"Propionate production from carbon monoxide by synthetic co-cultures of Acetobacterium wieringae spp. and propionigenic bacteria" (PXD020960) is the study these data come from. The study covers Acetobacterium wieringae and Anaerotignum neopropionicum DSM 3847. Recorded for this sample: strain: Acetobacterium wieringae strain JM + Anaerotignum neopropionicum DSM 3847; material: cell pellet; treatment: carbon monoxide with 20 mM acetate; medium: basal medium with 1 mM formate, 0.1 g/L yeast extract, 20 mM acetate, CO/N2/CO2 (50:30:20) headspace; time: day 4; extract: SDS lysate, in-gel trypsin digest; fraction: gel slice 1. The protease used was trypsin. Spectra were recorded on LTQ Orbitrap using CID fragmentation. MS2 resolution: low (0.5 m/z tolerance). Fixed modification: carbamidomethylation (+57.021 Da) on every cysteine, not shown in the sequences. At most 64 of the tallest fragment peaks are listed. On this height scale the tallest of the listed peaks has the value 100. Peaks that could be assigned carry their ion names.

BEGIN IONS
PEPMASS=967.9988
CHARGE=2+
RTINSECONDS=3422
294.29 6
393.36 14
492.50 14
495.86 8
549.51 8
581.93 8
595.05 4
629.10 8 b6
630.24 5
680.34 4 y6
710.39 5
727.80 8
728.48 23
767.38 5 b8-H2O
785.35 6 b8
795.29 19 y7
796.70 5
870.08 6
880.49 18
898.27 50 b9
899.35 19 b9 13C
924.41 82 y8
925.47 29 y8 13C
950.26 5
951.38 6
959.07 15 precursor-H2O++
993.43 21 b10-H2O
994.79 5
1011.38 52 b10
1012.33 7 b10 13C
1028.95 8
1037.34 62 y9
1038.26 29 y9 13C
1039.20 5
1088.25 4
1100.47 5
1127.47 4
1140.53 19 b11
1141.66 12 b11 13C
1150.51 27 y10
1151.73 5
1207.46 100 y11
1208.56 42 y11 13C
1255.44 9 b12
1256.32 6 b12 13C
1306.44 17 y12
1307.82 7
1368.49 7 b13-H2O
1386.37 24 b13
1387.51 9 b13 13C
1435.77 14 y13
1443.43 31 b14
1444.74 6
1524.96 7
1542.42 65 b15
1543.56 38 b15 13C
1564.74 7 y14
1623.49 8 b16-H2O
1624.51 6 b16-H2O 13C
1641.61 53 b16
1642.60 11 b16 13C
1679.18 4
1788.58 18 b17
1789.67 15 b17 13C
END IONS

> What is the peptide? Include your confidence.
GVVDEEVGLIEDMGVVFK
Posterior probability: 99%

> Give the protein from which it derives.
FAD-dependent oxidoreductase (LNN31_05855, A0ABY6HHH5, Acetobacterium wieringae), residues 243 to 260; number of other genes with the same peptide: 4.

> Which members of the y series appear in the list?
y6, y7, y8, y9, y10, y11, y12, y13 and y14.

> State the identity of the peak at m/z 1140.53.
Identity of m/z 1140.53: b11 - the first 11 residues (GVVDEEVGLIE), charge 1+.